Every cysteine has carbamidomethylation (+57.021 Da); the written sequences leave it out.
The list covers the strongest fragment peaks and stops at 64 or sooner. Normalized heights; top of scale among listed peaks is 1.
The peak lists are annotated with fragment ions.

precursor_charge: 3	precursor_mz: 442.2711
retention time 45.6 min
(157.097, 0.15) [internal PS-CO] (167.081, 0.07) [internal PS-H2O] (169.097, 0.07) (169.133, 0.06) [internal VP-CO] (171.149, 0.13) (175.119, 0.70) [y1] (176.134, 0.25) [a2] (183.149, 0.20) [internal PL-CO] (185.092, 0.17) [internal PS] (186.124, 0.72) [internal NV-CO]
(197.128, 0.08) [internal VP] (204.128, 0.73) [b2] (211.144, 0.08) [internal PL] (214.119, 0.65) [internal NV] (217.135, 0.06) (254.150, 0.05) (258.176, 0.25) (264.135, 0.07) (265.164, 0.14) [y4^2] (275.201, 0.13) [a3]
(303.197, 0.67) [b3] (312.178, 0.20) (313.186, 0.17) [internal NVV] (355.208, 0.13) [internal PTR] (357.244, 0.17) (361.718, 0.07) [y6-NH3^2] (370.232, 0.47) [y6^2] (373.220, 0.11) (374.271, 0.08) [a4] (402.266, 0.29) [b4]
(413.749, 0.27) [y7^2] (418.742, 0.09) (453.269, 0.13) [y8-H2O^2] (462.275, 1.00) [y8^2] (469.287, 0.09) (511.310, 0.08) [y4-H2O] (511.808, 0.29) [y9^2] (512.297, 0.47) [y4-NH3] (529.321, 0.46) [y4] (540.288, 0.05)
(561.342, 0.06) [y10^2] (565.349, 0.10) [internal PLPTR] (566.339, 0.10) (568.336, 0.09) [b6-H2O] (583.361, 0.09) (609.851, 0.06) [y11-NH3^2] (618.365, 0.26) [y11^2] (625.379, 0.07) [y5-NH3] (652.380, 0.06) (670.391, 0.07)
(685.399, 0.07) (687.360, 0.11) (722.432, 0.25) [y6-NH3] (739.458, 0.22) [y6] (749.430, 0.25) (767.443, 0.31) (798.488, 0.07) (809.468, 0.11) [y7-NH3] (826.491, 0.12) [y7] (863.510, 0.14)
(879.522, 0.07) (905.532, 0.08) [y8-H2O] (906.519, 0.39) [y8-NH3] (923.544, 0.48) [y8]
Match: (+32.06)-GNVVPSPLPTRR, probability 0.90
Chemical formula: C58H97[2H]4N19O16
Matched intensity: 80%
Bond coverage: 8 of 11
Organism: Mus musculus
Observed mass: 1323.791 Da
Order not shown by the fragments: P7-L8, P9-R11

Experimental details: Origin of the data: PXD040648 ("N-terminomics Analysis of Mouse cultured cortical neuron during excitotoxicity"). Organism of origin: Mus musculus. Recorded for this sample: strain: C57BL/6; material: primary cortical neurons (embryonic, 7 days in vitro); medium: neurobasal medium with B27; extract: N-terminal peptide enrichment (TAILS); fraction: fraction 2. Digestion of the proteins employed trypsin. Acquired on LTQ Orbitrap with HCD.